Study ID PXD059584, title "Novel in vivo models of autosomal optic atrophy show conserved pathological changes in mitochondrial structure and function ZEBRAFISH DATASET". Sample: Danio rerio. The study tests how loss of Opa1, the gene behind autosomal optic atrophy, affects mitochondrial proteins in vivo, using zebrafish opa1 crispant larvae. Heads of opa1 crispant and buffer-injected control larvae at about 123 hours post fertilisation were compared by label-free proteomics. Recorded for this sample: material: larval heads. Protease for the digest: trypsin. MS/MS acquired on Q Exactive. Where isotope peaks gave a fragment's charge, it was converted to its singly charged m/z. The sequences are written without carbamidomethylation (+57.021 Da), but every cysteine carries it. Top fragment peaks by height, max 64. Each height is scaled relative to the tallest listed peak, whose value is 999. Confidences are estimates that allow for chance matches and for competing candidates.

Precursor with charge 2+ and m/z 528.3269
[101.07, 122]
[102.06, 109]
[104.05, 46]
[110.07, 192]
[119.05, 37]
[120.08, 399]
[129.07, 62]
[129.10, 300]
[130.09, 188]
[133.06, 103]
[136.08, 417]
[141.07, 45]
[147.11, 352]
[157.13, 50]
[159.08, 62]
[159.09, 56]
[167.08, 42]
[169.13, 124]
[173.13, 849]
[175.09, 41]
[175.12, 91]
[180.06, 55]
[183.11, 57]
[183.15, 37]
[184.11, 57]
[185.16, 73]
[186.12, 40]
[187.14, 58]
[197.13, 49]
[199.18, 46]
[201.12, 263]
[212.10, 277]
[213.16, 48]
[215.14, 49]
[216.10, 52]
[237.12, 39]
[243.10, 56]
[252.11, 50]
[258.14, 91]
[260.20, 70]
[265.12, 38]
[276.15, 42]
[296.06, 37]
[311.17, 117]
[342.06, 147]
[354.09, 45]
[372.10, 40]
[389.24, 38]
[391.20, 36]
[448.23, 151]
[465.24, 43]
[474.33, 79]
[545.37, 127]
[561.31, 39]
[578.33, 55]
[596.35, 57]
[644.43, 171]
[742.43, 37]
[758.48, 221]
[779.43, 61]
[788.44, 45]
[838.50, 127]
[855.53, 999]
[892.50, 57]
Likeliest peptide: SLPNVATLLK
Match confidence: 99%
Also possible: none
Mods: none
Elemental formula: C48H86N12O14
Precursor mass error: +0.6 ppm
Protein's organism: Danio rerio
Observed mass: 1054.639 Da
Order taken from the database: S1-L2, T7-L8
Assigned peaks: {"855.53": "y(8)", "173.13": "a(2)", "147.11": "y(1)", "129.10": "y(1)-H2O", "212.10": "internal PN", "201.12": "b(2)", "758.48": "y(7)", "130.09": "y(1)-NH3", "644.43": "y(6)", "545.37": "y(5)", "838.50": "y(8)-NH3", "311.17": "internal PNV", "474.33": "y(4)", "260.20": "y(2)", "779.43": "b(8)-NH3", "187.14": "internal TL-CO", "183.11": "b(2)-H2O", "184.11": "internal PN-CO", "197.13": "internal TL-H2O", "215.14": "internal TL"}